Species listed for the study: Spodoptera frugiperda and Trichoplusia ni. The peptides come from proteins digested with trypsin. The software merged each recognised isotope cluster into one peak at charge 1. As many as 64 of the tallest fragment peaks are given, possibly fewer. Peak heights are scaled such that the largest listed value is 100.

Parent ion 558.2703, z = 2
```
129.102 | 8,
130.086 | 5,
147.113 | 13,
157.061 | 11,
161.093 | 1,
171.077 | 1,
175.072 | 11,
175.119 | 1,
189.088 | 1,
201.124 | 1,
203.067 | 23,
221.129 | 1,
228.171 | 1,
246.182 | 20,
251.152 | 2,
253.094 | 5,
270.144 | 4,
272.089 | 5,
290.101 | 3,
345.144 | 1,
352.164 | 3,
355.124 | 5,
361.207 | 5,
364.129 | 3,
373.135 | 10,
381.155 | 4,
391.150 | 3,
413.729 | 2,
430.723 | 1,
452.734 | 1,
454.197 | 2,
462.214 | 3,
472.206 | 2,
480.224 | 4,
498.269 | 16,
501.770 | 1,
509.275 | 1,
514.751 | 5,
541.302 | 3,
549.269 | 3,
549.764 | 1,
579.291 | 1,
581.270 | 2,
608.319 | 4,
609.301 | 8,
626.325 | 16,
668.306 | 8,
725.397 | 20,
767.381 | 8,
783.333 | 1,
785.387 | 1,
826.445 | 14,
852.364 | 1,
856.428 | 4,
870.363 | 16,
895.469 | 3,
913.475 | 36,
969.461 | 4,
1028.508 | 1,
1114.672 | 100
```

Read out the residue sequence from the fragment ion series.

The 2+ precursor at m/z 558.2703 corresponds to a neutral mass of 1114.526 Da.

y ions, from the C-terminus, starting at water plus a proton (19.018):
y1 147.113: +128.095 = K
y2 246.182: +99.069 = V
y3 361.207: +115.025 = D
y4 498.269: +137.062 = H
y5 626.325: +128.056 = Q
y6 725.397: +99.072 = V
y7 826.445: +101.048 = T
y8 913.475: +87.030 = S
y9 1028.508: +115.033 = D
The whole peptide (MH+) lies 87.03 above the last y ion, matching S

b ladder as read from the N-terminus, with a proton (1.007) as the base:
b2 203.067: +202.060 = a gap that fits A + M, or D + S (order open)
b3 290.101: +87.034 = S
b4 391.150: +101.049 = T
b 870.363: +479.213 = an unresolved gap
Difference between MH+ less water and the last b ion: 227.16 = a gap that fits K + V (order open)

For the matched peptide, SDSTVQHDVK, the calculated mass is 1114.525 Da.

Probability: 0.99
Peaks accounted for:
y1-H2O+ 129.102
y1-NH3+ 130.086
y1+ 147.113
int. ST-CO 161.093
int. ST-H2O 171.077
a2+ 175.072
int. ST 189.088
int. TV 201.124
b2+ 203.067
y2-H2O+ 228.171
y2+ 246.182
int. HD 253.094
b3-H2O+ 272.089
b3+ 290.101
int. HDV 352.164
y3+ 361.207
b4-H2O+ 373.135
int. QHD 381.155
b4+ 391.150
y7++ 413.729
b5-H2O+ 472.206
int. VQHD 480.224
y4+ 498.269
y9++ 514.751
p-H2O++ 549.269
p-NH3++ 549.764
y5-H2O+ 608.319
y5-NH3+ 609.301
y5+ 626.325
y6+ 725.397
y7+ 826.445
b8-H2O+ 852.364
b8+ 870.363
y8-H2O+ 895.469
y8+ 913.475
y9+ 1028.508